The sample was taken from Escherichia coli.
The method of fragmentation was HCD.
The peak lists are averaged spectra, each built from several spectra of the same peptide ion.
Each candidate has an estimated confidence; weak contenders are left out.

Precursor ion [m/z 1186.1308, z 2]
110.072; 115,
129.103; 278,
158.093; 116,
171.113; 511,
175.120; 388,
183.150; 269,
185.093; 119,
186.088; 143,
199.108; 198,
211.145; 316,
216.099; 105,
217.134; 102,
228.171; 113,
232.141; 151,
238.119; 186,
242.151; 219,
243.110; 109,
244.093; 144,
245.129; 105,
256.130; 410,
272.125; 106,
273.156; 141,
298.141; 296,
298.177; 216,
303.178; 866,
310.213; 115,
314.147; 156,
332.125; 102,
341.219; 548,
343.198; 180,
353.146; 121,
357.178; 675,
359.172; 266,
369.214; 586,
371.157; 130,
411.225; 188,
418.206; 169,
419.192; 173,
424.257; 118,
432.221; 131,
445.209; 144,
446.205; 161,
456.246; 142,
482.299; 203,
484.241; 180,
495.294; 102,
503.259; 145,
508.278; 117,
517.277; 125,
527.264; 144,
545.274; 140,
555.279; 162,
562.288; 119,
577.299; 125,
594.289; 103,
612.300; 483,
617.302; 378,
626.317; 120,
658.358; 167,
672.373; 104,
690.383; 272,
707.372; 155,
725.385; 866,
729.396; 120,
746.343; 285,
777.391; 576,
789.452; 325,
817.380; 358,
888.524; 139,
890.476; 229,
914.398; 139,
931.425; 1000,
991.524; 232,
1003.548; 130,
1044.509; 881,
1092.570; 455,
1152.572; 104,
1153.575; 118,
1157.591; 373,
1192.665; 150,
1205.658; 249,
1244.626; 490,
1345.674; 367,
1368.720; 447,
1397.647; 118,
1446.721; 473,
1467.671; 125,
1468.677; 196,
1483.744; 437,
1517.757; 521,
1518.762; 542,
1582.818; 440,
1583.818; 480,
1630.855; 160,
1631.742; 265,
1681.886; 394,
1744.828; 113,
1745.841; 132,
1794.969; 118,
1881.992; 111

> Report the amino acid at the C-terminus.
Arginine [R].

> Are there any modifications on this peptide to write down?
No reportable modification.

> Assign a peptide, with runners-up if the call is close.
1. VKDFSIVVDYLTTLPYVDAGR (0.99)

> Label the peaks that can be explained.
m/z 175.120: y_1
m/z 232.141: y_2
m/z 303.178: y_3
m/z 418.206: y_4
m/z 517.277: y_5
m/z 777.391: y_7
m/z 890.476: y_8
m/z 991.524: y_9
m/z 1092.570: y_10
m/z 1205.658: y_11
m/z 1368.720: y_12
m/z 1483.744: y_13
m/z 1582.818: y_14
m/z 1681.886: y_15
m/z 1794.969: y_16
m/z 1881.992: y_17
m/z 228.171: b_2
m/z 343.198: b_3
m/z 577.299: b_5
m/z 690.383: b_6
m/z 789.452: b_7
m/z 888.524: b_8
m/z 1003.548: b_9
m/z 158.093: y_1-NH3
m/z 211.145: b_2-NH3
m/z 672.373: b_6-H2O
m/z 244.093: int. DAG
m/z 1583.818: y_14+i

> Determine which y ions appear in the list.
y1, y2, y3, y4, y5, y7, y8, y9, y10, y11, y12, y13, y14, y15, y16 and y17.

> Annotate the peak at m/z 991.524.
m/z 991.524 represents y_9, namely the last 9 residues (TLPYVDAGR), charge 1+.

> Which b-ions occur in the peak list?
b2, b3, b5, b6, b7, b8 and b9.